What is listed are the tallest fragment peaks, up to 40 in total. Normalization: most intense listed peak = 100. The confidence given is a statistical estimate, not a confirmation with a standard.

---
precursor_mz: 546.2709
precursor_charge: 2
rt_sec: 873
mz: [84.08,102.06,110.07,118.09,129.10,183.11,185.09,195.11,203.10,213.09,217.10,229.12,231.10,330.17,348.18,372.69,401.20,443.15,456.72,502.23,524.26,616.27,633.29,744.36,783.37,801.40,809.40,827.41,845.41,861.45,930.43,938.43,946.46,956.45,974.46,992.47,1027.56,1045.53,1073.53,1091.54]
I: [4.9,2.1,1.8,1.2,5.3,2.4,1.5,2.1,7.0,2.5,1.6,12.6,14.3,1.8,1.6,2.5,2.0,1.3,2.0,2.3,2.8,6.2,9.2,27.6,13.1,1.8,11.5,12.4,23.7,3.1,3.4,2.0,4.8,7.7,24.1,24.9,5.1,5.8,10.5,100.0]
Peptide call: TERDGGKTEV
Match probability: 99%
Modified residues: none
Monoisotopic mass: 1090.5255 Da
Mass error: +1.6 ppm
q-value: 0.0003
Protein: Very large A-kinase anchor protein (CRYBG3, Q68DQ2)
Protein positions: 1746-1755
Taxon: Homo sapiens
Measured neutral mass: 1090.527 Da
Stretches of unproven order: T1-E2, R3-D4
Peak labels: 118.09 is y1; 348.18 is y3; 861.45 is y8; 231.10 is b2; 502.23 is b4; 616.27 is b6; 744.36 is b7; 372.69 is b7^2; 845.41 is b8; 974.46 is b9; 229.12 is y2-H2O; 330.17 is y3-H2O; 213.09 is b2-H2O; 827.41 is b8-H2O; 956.45 is b9-H2O; 203.10 is a2; 946.46 is a9; 1091.54 is prec; 84.08 is immonium K-NH3; 102.06 is immonium E

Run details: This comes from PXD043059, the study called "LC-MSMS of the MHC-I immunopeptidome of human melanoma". Species of origin: Homo sapiens. The experiment did not involve protease digestion of the sample. The mass spectrometer used for acquisition was orbitrap.